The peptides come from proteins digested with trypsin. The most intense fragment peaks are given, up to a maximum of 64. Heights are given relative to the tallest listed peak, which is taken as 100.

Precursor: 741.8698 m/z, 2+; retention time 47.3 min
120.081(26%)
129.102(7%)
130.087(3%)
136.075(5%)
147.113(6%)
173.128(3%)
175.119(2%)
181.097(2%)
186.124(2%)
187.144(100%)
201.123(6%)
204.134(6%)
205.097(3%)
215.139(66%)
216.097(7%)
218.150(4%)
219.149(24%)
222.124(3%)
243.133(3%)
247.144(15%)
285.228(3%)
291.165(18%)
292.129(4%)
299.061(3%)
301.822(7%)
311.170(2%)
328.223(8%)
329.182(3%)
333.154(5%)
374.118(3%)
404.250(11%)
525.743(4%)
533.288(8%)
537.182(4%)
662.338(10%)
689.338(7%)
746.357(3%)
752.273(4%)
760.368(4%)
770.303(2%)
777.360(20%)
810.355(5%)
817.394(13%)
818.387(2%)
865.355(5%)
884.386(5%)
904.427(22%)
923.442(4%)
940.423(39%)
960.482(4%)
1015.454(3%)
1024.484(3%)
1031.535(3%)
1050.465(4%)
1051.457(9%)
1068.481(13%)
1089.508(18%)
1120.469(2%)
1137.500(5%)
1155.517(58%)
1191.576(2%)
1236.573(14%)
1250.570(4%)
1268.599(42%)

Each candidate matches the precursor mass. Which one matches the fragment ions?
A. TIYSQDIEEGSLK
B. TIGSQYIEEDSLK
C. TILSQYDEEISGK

C, that is, TILSQYDEEISGK. The b and y ions that match come to 6 for A, 3 for B and 13 for C.

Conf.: 99%
Peak identities:
ion	m/z
a2+	187.144
b2+	215.139
y10+	1155.517
y11+	1268.599
y8+	940.423
y7+	777.360
y3+	291.165
y9+	1068.481
y4+	404.250
y6+	662.338
y9-NH3+	1051.457
b3+	328.223
y5+	533.288
y1-H2O+	129.102
int SQ	216.097
int LS	201.123
y1+	147.113
y2+	204.134
imm. Y	136.075
y10-H2O+	1137.500
int QY	292.129
y9-H2O+	1050.465
y9-H2O++	525.743
int YDEE	537.182
int DEE	374.118
int LS-CO	173.128
y1-NH3+	130.087
int LSQ	329.182
int EI	243.133
int LSQ-H2O	311.170
y2-H2O+	186.124